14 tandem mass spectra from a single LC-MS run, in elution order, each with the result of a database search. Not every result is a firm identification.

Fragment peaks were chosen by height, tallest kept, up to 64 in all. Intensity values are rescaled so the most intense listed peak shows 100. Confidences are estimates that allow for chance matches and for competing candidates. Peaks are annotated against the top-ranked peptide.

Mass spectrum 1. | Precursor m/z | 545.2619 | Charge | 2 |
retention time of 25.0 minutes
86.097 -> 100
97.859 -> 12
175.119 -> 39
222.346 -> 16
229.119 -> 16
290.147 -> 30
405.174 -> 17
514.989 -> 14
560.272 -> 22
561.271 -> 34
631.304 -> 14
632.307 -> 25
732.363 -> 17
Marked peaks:
immonium L/I 86.097
y1 175.119
int LD 229.119
y2 290.147
y3 405.174
y5 561.271
y6 632.307
Match: GALDTAGVN(+0.98)DR
How sure: firm
Precursor error: -0.5 ppm
Precursor neutral mass: 1088.509 Da
Stretches of unproven order: G1-T5, G7-V8

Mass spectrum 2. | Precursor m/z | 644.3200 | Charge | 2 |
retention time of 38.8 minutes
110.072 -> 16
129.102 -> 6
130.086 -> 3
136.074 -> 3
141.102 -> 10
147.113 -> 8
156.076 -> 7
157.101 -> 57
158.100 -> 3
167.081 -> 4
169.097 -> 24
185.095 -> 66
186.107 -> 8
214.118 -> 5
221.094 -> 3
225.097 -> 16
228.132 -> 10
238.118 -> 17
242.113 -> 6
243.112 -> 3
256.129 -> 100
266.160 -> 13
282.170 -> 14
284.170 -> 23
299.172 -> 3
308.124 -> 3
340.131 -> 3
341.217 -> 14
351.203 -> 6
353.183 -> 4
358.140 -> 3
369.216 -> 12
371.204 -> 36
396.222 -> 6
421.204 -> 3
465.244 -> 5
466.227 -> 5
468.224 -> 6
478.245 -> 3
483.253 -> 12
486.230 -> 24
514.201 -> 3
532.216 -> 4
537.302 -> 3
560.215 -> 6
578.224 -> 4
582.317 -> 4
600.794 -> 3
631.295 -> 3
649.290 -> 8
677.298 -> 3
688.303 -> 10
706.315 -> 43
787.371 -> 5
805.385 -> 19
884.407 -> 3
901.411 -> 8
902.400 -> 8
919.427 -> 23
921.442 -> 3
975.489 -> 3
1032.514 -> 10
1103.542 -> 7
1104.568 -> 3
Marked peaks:
immonium H 110.072
y1-H2O 129.102
y1-NH3 130.086
immonium Y 136.074
int PA-CO 141.102
y1 147.113
b2-H2O 167.081
int PA 169.097
b2 185.095
int NV 214.118
int GY 221.094
int SH 225.097
a3 228.132
b3-H2O 238.118
b3 256.129
y2-H2O 266.160
y2 284.170
int ALN 299.172
a4 341.217
b4-H2O 351.203
b4 369.216
y3 371.204
int PALN 396.222
b5-H2O 465.244
b5-NH3 466.227
y4-H2O 468.224
b5 483.253
y4 486.230
b6 582.317
y11^2 600.794
y5-H2O 631.295
y5 649.290
y6-H2O 688.303
y6 706.315
y7-H2O 787.371
y7 805.385
y8-H2O 901.411
y8-NH3 902.400
y8 919.427
y9 1032.514
y10 1103.542
Match: SPALNVGYN(+0.98)SHK
How sure: firm
Precursor error: -0.1 ppm
Precursor neutral mass: 1286.625 Da
Stretches of unproven order: none

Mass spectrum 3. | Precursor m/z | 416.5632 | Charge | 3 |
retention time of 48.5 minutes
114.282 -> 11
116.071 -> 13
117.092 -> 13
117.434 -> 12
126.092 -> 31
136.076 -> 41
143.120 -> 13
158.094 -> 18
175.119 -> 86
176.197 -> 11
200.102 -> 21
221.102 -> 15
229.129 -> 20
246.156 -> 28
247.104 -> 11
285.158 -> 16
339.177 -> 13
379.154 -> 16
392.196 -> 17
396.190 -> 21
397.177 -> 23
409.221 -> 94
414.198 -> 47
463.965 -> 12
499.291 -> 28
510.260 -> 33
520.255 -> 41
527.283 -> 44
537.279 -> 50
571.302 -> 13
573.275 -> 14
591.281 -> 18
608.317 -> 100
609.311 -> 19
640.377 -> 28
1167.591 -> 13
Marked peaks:
immonium Y 136.076
a1 143.120
y1-NH3 158.094
y1 175.119
int AQ 200.102
y2-NH3 229.129
y2 246.156
b2 285.158
y3-NH3 392.196
b3-H2O 396.190
b3-NH3 397.177
y3 409.221
b3 414.198
a4 499.291
b4-NH3 510.260
y4-NH3 520.255
b4 527.283
y4 537.279
y5 608.317
b5 640.377
Match: (+42.01)-KNEIIAQYAR
How sure: good
Precursor error: +0.6 ppm
Precursor neutral mass: 1246.668 Da
Stretches of unproven order: K1-N2

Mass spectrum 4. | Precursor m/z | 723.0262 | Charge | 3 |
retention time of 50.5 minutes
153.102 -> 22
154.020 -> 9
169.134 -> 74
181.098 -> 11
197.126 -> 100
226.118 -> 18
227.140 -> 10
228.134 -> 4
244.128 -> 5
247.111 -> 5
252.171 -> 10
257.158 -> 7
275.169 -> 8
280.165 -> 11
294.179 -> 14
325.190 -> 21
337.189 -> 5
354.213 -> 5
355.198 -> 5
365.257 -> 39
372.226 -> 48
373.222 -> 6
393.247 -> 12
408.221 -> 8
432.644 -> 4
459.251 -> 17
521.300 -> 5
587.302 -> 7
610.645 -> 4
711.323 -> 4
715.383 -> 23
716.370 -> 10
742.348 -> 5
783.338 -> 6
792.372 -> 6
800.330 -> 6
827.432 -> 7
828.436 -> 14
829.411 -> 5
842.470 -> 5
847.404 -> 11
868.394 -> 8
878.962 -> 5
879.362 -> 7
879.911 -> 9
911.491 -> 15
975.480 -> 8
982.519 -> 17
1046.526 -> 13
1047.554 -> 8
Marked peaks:
a2 169.134
b2 197.126
int PQ 226.118
int VQ 228.134
y2-H2O 257.158
y2 275.169
b3 294.179
y3-H2O 354.213
y3-NH3 355.198
y3 372.226
b4 393.247
y4 459.251
b5 521.300
y5 587.302
y7 715.383
y14^2 742.348
y8 828.436
y9-CH4SO 911.491
y9 975.480
y10-CH4SO 982.519
y10 1046.526
Match: (+26.02)-LGPVQYEGNHAM(+15.99)LGAQSPQK
How sure: good
Precursor error: +1.8 ppm
Precursor neutral mass: 2166.057 Da
Stretches of unproven order: L1-G2, E7-H10, G14-A15, Q19-K20

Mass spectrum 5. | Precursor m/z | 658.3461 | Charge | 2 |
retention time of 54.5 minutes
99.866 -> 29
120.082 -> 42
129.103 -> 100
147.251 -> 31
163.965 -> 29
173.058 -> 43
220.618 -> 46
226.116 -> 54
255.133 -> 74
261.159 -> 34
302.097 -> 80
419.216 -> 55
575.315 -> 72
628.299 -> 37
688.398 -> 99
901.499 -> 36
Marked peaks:
y1-H2O 129.103
b2 173.058
b3 302.097
y6 575.315
b6 628.299
y7 688.398
y9 901.499
Match: N(+0.98)GELNVIGVSNAK
How sure: good
Precursor error: -0.2 ppm
Precursor neutral mass: 1314.678 Da
Stretches of unproven order: N1-G2, N5-V6, G8-K13

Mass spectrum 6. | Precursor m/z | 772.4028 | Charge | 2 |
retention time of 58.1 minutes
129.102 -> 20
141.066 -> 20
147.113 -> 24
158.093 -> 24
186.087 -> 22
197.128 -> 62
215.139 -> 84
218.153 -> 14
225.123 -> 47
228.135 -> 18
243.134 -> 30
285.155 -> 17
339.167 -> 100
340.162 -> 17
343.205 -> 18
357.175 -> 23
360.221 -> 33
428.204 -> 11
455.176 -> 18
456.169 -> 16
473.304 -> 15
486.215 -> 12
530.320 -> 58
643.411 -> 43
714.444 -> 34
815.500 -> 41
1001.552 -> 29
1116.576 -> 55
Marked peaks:
y1-H2O 129.102
y1 147.113
int NA-CO 158.093
int NA 186.087
a2 215.139
b2-H2O 225.123
int LN 228.135
b2 243.134
int GLN 285.155
b3-H2O 339.167
b3 357.175
y3 360.221
b4 428.204
y4 473.304
y5 530.320
y6 643.411
y7 714.444
y8 815.500
y10 1001.552
y11 1116.576
Match: ELNAN(+0.98)GETALGLNVK
How sure: good
Precursor error: +1.4 ppm
Precursor neutral mass: 1542.791 Da
Stretches of unproven order: E1-L2, G6-E7, N13-V14

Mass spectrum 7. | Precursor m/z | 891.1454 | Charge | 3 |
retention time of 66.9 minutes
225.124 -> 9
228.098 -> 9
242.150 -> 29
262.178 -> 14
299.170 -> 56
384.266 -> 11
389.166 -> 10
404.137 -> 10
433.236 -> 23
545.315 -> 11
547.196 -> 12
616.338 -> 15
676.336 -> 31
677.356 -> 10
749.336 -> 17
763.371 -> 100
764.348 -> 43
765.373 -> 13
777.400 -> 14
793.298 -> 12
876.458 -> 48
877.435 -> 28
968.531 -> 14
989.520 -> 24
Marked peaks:
b2-NH3 225.124
b2 242.150
b3 299.170
y7 616.338
y8 763.371
y9 876.458
Match: IQGIVSPETTNKQELGVLM(+15.99)AGGNLGK isolated at M+1
How sure: tentative
Precursor neutral mass: 2670.414 Da (M+1 peak)

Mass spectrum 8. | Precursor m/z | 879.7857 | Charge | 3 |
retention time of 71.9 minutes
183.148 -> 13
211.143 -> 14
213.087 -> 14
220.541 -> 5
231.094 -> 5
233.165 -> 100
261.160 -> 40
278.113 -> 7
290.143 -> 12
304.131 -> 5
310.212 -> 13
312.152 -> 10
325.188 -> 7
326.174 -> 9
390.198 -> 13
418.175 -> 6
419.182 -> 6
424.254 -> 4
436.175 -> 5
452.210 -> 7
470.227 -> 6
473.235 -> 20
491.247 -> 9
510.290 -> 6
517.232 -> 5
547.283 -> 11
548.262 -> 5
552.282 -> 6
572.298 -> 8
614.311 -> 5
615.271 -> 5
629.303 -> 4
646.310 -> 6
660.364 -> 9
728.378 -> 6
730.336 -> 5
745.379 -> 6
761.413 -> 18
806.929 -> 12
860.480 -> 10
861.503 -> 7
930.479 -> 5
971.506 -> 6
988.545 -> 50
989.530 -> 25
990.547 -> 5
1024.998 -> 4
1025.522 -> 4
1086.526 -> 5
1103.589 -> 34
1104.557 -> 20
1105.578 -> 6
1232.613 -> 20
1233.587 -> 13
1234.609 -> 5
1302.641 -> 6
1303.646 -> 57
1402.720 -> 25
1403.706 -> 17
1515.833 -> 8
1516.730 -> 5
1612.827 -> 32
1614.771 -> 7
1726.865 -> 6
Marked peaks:
int PL-CO 183.148
int PL 211.143
a2 233.165
b2 261.160
int YN 278.113
y2 290.143
int PLV 310.212
int NPL 325.188
b3 390.198
y3 419.182
int NPLV 424.254
b4-H2O 473.235
b4 491.247
int PLVAE 510.290
y4 547.283
y9^2 552.282
b5-H2O 572.298
y5 660.364
y6 761.413
y14^2 806.929
y7 860.480
y8-NH3 971.506
y8 988.545
y9-NH3 1086.526
y9 1103.589
b10-H2O 1104.557
y10 1232.613
y11 1303.646
y12 1402.720
y14 1612.827
y15 1726.865
Match: FIETVGTYNPLVAEN(+0.98)QVTLKEDR
How sure: good
Next best: FIETVGTYNPLVAENQ(+0.98)VTLKEDR, speculative
Localization is not certain.
Precursor error: +0.7 ppm
Precursor neutral mass: 2636.335 Da
Stretches of unproven order: F1-I2, V5-Y8, P10-L11, D22-R23

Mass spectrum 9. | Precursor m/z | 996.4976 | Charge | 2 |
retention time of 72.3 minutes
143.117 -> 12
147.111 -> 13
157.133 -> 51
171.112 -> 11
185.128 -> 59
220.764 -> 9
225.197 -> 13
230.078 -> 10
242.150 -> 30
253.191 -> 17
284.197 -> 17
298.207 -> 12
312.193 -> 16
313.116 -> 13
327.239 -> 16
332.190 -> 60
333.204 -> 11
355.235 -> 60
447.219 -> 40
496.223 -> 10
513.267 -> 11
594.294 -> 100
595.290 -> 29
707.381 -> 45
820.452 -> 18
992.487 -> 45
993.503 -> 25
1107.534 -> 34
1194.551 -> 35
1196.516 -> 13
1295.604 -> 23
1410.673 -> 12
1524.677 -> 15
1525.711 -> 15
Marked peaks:
int IG-CO 143.117
y1 147.111
a2 157.133
int IG 171.112
b2 185.128
int ND 230.078
int IIG 284.197
b3 298.207
a4 327.239
y3 332.190
b4 355.235
y4 447.219
y5 594.294
y6 707.381
y7 820.452
y9 992.487
y10 1107.534
y11 1194.551
y12 1295.604
y14 1524.677
Match: AIIGLNDTSN(+0.98)GDIIFDGQK
How sure: firm
Precursor error: -2.1 ppm
Precursor neutral mass: 1990.981 Da
Stretches of unproven order: A1-I2, N6-D7, G11-D12, G17-Q18

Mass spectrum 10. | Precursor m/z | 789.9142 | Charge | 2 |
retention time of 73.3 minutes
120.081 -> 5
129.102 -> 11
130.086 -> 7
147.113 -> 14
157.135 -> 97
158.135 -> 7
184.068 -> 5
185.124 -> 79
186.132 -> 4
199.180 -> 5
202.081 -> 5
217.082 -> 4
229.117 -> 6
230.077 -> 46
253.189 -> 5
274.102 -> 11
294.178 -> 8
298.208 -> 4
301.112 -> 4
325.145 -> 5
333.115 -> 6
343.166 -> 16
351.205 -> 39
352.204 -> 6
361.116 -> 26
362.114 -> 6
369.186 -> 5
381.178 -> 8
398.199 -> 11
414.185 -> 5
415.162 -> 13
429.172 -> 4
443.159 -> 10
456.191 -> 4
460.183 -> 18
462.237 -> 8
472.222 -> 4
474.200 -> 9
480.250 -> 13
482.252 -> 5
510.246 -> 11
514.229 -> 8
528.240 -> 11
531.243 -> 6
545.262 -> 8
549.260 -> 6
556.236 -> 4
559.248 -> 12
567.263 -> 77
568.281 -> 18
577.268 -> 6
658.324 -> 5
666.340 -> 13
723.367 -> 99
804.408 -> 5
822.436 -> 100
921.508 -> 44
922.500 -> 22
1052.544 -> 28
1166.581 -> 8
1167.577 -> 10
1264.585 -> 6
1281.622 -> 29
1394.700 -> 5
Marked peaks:
immonium F 120.081
y1-H2O 129.102
y1-NH3 130.086
y1 147.113
a2 157.135
int NN(+0.98)-CO 202.081
int SE 217.082
int NN(+0.98) 230.077
int SEG 274.102
y2 294.178
b3 298.208
y3 351.205
int NN(+0.98)M 361.116
y4-H2O 462.237
int LNN(+0.98)M 474.200
y4 480.250
y5-H2O 549.260
b6 658.324
y6 666.340
y7 723.367
y8 822.436
y9 921.508
y10 1052.544
y11 1167.577
y12-NH3 1264.585
y12 1281.622
y13 1394.700
Match: ALLNN(+0.98)MVVGVSEGFK
How sure: tentative
Next best: ALLN(+0.98)NMVVGVSEGFK, tentative
Localization is not certain.
Precursor neutral mass: 1577.814 Da

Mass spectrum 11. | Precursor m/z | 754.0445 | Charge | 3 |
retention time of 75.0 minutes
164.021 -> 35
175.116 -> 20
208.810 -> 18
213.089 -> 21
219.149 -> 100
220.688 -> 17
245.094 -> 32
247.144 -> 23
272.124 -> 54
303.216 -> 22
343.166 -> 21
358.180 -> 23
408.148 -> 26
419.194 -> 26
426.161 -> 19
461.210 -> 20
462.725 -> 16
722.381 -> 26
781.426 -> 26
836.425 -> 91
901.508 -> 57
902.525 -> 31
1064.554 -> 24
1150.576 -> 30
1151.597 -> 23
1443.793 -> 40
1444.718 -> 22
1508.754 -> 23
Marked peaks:
a2 219.149
b2 247.144
int VGD 272.124
y2 303.216
int PM(+15.99)I 358.180
b4 419.194
y7 836.425
y10 1150.576
Match: FVGDVAYPM(+15.99)ISNLPFSSDRK isolated at M+1
How sure: good
Precursor neutral mass: 2259.112 Da (M+1 peak)
Stretches of unproven order: F1-V2, G3-D4, V5-I10, S11-L13, P14-D18, R19-K20

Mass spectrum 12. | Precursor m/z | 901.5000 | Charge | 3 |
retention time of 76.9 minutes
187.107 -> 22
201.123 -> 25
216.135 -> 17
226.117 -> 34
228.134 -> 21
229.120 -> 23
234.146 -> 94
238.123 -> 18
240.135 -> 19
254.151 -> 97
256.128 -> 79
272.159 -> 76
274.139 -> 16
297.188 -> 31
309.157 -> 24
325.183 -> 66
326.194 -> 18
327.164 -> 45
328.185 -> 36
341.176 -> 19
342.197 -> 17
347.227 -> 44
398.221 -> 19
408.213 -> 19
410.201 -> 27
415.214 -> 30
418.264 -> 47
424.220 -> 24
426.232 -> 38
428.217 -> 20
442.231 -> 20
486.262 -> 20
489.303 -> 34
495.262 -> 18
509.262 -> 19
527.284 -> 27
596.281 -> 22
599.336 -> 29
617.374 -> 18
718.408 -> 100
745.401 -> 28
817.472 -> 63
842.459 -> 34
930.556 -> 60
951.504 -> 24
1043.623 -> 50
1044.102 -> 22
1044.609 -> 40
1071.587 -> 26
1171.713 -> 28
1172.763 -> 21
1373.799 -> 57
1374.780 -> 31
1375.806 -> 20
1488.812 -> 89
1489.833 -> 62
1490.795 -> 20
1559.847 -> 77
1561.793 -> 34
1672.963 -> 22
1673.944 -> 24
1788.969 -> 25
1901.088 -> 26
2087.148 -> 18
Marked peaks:
int SV 187.107
y4-NH3^2 201.123
y2-H2O 216.135
y2 234.146
b3-H2O 254.151
int TAT-H2O 256.128
b3 272.159
int TAT 274.139
b4-H2O 325.183
int VLD 328.185
y3 347.227
y4 418.264
b5-H2O 426.232
y5 489.303
b6-H2O 527.284
y6 617.374
y7 718.408
y8 817.472
y9 930.556
y20^2 1044.102
y20^2 13C 1044.609
y13 1373.799
y14 1488.812
y15 1559.847
y16 1672.963
y18 1901.088
y20 2087.148
Match: VATATTASVLDIAN(+0.98)SDKLLVTQAAISK
How sure: good
Precursor error: +1.2 ppm
Precursor neutral mass: 2701.478 Da
Stretches of unproven order: V1-T3, A4-A7, S8-V9, L10-D11, S15-L18, S26-K27

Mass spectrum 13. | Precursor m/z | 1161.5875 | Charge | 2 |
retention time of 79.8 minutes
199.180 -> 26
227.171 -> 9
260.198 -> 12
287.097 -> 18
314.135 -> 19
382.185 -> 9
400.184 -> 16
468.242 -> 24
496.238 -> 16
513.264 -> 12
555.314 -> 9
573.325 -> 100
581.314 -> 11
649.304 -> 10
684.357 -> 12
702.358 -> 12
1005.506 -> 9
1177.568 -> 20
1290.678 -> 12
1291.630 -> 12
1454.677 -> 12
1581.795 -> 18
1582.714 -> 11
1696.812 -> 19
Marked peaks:
a2 199.180
y2 260.198
int DGN 287.097
int EPS 314.135
int IDGN 400.184
b5-NH3 496.238
b5 513.264
y5-H2O 555.314
y5 573.325
y6-H2O 684.357
y6 702.358
y10 1177.568
y11 1290.678
y14 1581.795
Match: LIDGNLNGAYLFNDVEPSELK isolated at M+1
How sure: fair
Next best: LIDGNLN(+0.98)GAYLFNDVEPSELK, speculative
A deamidated peptide is hard to tell from a heavier isotope of the unmodified one.
Precursor neutral mass: 2321.160 Da (M+1 peak)

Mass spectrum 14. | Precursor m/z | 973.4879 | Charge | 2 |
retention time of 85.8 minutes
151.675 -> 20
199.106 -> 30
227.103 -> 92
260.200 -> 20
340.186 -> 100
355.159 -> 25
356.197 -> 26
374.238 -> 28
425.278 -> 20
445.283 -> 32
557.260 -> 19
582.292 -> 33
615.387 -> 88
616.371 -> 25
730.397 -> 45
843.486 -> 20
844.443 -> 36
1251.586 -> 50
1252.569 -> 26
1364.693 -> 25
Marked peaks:
int PE 227.103
y2 260.200
int PEL 340.186
int GLAN 356.197
y3 374.238
y4 445.283
b6 582.292
y6 615.387
y7 730.397
y8 844.443
y11 1251.586
y12 1364.693
Match: GANPELIEMFNN(+0.98)GLANLK
How sure: fair
Precursor neutral mass: 1944.961 Da

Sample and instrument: Species of origin: Streptococcus pneumoniae TIGR4. The study checks for ribosomal protein bL27 and its N-terminal processing in purified 70S ribosomes of Streptococcus pneumoniae. Ribosomes from wild-type TIGR4 are compared with those from a TIGR4 mutant lacking the Prp protease, one run each. Digestion enzyme: trypsin. MS instrument: Q Exactive HF.